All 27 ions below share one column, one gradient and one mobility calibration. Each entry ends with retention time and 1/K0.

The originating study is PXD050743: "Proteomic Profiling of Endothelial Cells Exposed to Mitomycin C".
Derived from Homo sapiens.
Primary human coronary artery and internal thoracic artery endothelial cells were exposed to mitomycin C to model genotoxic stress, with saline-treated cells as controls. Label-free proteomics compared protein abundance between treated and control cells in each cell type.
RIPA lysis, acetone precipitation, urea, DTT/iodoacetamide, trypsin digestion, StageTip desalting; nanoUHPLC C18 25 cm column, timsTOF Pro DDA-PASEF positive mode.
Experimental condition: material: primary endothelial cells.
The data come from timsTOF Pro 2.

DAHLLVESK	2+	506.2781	15.0	0.858
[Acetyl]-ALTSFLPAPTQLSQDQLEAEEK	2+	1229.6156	61.0	1.310
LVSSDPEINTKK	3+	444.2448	11.0	0.778
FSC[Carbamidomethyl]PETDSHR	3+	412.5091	8.3	0.722
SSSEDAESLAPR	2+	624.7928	13.1	0.898
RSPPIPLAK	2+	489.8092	17.5	0.890
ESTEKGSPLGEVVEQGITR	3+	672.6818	33.2	0.870
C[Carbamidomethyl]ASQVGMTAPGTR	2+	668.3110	13.0	0.929
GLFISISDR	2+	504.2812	40.2	0.861
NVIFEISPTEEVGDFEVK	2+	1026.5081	55.6	1.170
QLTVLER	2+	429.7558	20.4	0.793
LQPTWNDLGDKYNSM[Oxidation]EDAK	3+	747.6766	27.1	0.880
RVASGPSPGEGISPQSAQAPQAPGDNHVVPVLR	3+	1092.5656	31.7	1.056
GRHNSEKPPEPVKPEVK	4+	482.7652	8.2	0.843
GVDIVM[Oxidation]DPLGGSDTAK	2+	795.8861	33.7	1.036
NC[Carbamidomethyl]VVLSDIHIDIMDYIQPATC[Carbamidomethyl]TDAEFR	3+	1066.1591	60.7	1.088
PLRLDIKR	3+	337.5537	16.3	0.703
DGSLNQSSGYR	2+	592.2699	8.8	0.866
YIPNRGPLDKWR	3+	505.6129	21.3	0.795
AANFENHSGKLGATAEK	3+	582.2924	9.6	0.845
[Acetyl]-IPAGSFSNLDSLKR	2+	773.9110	47.2	1.030
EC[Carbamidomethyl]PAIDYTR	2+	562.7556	15.6	0.875
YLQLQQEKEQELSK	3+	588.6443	18.5	0.834
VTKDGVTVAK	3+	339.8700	7.5	0.710
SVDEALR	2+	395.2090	10.7	0.746
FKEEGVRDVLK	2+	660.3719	17.3	0.992
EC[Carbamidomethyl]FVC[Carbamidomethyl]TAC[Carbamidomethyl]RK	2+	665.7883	11.4	0.944